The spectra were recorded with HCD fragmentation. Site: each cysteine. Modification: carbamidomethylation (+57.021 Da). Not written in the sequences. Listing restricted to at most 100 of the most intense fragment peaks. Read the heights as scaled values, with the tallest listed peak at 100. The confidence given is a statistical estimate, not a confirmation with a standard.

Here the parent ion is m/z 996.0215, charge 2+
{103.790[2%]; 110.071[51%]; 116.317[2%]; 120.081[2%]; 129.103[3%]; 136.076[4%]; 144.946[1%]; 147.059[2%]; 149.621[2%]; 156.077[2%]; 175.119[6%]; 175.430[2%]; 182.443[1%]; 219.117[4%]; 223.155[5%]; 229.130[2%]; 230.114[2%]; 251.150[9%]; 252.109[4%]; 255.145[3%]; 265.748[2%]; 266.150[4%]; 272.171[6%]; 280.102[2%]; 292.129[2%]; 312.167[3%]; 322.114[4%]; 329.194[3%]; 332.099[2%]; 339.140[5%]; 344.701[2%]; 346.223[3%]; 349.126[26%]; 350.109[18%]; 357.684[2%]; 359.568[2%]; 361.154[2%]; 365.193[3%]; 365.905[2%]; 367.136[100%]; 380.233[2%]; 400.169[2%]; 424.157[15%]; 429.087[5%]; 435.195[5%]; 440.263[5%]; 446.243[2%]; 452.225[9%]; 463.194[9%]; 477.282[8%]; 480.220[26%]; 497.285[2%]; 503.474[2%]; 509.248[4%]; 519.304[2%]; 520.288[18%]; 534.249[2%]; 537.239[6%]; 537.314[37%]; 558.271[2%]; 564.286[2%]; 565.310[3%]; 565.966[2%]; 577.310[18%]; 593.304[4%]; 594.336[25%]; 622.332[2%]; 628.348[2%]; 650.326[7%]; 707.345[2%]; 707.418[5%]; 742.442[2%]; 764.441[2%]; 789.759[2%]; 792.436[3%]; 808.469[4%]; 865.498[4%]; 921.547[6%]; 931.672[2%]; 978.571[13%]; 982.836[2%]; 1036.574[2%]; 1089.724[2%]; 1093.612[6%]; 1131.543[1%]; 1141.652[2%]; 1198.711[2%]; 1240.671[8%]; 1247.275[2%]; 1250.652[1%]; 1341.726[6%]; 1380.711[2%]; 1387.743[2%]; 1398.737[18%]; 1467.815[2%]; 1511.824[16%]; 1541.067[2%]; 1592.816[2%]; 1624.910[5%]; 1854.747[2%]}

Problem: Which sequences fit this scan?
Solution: DNHLLGTFDLTGIPPAPRG
Estimated confidence: almost certain

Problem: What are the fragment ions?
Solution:
329.19  y(3)
497.29  y(5)
594.34  y(6)
707.42  y(7)
764.44  y(8)
865.50  y(9)
978.57  y(10)
1093.61  y(11)
1240.67  y(12)
1341.73  y(13)
1398.74  y(14)
1511.82  y(15)
1624.91  y(16)
367.14  b(3)
480.22  b(4)
593.30  b(5)
650.33  b(6)
312.17  y(3)-NH3
577.31  y(6)-NH3
349.13  b(3)-H2O
350.11  b(3)-NH3
463.19  b(4)-NH3
339.14  a(3)
452.23  a(4)
565.31  a(5)
622.33  a(6)
223.16  internal-HL-CO
251.15  internal-HL
252.11  internal-NH
266.15  internal-PPA
365.19  internal-NHL
519.30  internal-PPAPR
110.07  imm H
120.08  imm F

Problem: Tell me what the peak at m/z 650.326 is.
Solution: The m/z 650.326 peak is b(6), meaning the first 6 residues (DNHLLG), charge 1+.